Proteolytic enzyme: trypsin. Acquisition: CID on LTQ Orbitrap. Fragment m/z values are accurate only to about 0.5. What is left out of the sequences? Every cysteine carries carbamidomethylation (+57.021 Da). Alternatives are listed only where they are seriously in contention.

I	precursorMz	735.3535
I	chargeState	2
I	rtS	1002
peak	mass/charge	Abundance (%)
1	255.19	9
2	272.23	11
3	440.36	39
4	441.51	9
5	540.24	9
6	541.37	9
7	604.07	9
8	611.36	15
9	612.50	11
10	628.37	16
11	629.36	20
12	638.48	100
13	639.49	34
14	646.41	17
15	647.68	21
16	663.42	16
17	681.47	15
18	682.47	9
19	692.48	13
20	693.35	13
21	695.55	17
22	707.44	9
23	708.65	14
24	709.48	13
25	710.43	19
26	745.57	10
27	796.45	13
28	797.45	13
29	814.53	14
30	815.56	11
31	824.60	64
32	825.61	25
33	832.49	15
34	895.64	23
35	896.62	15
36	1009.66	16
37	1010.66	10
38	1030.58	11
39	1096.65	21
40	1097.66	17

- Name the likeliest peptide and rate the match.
  TGSQSNAVSPTPAPR
Certainty: 0.99

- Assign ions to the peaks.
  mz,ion
272.23,y2
440.36,y4
541.37,y5
638.48,y6
824.60,y8
895.64,y9
1009.66,y10
1096.65,y11
646.41,b7
745.57,b8
832.49,b9
1030.58,b11
707.44,y7-H2O
628.37,b7-H2O
629.36,b7-NH3
814.53,b9-H2O
441.51,y4 iso1
639.49,y6 iso1
825.61,y8 iso1
896.62,y9 iso1
1010.66,y10 iso1
1097.66,y11 iso1

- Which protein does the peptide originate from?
  Complement C4-A (C4A, P0C0L4), residues 1234 to 1248 (not unique: other genes encoding it, 1).